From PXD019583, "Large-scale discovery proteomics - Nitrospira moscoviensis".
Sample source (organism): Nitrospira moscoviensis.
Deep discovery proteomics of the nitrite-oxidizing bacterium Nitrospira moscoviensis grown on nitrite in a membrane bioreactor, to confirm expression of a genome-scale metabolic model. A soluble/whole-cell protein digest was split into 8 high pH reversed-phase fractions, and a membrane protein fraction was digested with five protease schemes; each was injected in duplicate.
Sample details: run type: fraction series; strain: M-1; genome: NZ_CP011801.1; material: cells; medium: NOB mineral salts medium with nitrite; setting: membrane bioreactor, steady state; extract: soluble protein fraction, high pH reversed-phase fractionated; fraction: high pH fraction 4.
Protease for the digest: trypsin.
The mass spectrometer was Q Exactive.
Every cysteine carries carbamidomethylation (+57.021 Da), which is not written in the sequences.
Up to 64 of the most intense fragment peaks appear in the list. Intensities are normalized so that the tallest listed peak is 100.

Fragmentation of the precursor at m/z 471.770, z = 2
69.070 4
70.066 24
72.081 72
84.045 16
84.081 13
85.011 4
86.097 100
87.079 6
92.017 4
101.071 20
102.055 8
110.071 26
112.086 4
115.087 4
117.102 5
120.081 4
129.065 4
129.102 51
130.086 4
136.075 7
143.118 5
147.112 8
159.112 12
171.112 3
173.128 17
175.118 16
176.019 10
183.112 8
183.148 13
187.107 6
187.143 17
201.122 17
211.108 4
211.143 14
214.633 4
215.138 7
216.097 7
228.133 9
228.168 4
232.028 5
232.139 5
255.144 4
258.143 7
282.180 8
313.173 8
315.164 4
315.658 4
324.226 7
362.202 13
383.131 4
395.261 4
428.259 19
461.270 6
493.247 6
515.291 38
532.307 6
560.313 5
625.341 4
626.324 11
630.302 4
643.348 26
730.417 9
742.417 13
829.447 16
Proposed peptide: ISVQSPVGR - 0.99
PTMs: none
Elemental formula: C40H71N13O13
Explained intensity: 61%
Protein: Transcription elongation factor GreA (greA, A0A0K2GFI0)
Protein positions: 118-126
Taxon: Nitrospira moscoviensis
Fragment annotation:
69.070 4 unassigned
70.066 24 imm P
72.081 72 imm V
84.045 16 imm Q-NH3
84.081 13 unassigned
85.011 4 unassigned
86.097 100 imm L/I
87.079 6 unassigned
92.017 4 unassigned
101.071 20 imm Q
102.055 8 unassigned
110.071 26 unassigned
112.086 4 imm R-NH3
115.087 4 unassigned
117.102 5 unassigned
120.081 4 unassigned
129.065 4 unassigned
129.102 51 unassigned
130.086 4 unassigned
136.075 7 unassigned
143.118 5 unassigned
147.112 8 unassigned
159.112 12 internal SV-CO
171.112 3 unassigned
173.128 17 a2
175.118 16 y1
176.019 10 unassigned
183.112 8 b2-H2O
183.148 13 unassigned
187.107 6 internal SV
187.143 17 unassigned
201.122 17 b2
211.108 4 unassigned
211.143 14 unassigned
214.633 4 y4(2+)
215.138 7 unassigned
216.097 7 internal QS
228.133 9 internal VQ
228.168 4 unassigned
232.028 5 unassigned
232.139 5 y2
255.144 4 unassigned
258.143 7 unassigned
282.180 8 b3-H2O
313.173 8 y6-H2O(2+)
315.164 4 internal SVQ
315.658 4 unassigned
324.226 7 unassigned
362.202 13 unassigned
383.131 4 unassigned
395.261 4 unassigned
428.259 19 y4
461.270 6 unassigned
493.247 6 unassigned
515.291 38 y5
532.307 6 unassigned
560.313 5 unassigned
625.341 4 y6-H2O
626.324 11 y6-NH3
630.302 4 unassigned
643.348 26 y6
730.417 9 unassigned
742.417 13 y7
829.447 16 y8